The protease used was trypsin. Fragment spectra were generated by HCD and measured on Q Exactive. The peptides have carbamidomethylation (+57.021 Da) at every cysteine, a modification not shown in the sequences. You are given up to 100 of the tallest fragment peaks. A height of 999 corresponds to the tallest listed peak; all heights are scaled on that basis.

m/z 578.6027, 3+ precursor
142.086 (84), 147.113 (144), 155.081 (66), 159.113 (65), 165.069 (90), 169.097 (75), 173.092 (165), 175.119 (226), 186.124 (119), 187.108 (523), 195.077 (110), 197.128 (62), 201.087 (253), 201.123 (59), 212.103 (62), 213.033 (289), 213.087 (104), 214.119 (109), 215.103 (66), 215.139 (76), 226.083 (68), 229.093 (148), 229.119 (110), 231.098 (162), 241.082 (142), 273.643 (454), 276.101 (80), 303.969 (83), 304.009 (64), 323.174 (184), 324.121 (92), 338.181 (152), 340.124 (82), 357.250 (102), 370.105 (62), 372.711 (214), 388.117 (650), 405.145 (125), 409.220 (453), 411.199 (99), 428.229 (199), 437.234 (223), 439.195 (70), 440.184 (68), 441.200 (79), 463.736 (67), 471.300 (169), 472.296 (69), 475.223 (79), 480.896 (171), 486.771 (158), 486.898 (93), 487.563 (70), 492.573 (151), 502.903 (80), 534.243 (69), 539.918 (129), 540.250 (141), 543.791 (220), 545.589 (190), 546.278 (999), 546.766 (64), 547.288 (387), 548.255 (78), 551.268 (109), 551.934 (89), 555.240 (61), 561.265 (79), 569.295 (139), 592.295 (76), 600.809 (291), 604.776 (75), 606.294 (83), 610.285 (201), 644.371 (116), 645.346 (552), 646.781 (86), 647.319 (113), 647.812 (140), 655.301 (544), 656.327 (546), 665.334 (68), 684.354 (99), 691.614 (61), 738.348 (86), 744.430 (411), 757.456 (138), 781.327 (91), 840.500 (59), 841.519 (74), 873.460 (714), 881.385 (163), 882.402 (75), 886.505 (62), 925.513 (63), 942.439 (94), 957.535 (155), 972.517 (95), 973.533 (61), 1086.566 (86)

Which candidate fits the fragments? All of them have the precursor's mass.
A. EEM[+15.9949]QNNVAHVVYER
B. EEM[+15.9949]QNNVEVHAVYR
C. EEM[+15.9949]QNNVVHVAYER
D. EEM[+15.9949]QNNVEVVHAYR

EEM[+15.9949]QNNVEVVHAYR, labeled D. Tally of matched b and y ions: 9 for A, 13 for B, 9 for C and 16 for D.

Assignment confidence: 99%
Peaks accounted for: 175.119: y1; 186.124: int. NV-CO; 201.123: int. VE-CO; 214.119: int. NV; 229.093: int. NN; 229.119: int. VE; 231.098: a2; 241.082: b2-H2O; 273.643: y4^2+; 276.101: int. M[+15.9949]Q; 323.174: y5^2+; 338.181: y2; 372.711: y6^2+; 388.117: b3-H2O; 405.145: int. EM[+15.9949]Q; 409.220: y3; 428.229: y7-H2O^2+; 437.234: y7^2+; 486.771: y8^2+; 492.573: y12^3+; 543.791: y9^2+; 546.278: y4; 592.295: y10-NH3^2+; 600.809: y10^2+; 645.346: y5; 656.327: y11-NH3^2+; 738.348: y12^2+; 873.460: y7; 972.517: y8; 1086.566: y9
Further peaks fit a co-eluting peptide: AEAELLQQQK, charge 2, m/z 579.31; its peaks: 147.113: y1; 201.087: b2; 644.371: y5; 757.456: y6; 886.505: y7; 957.535: y8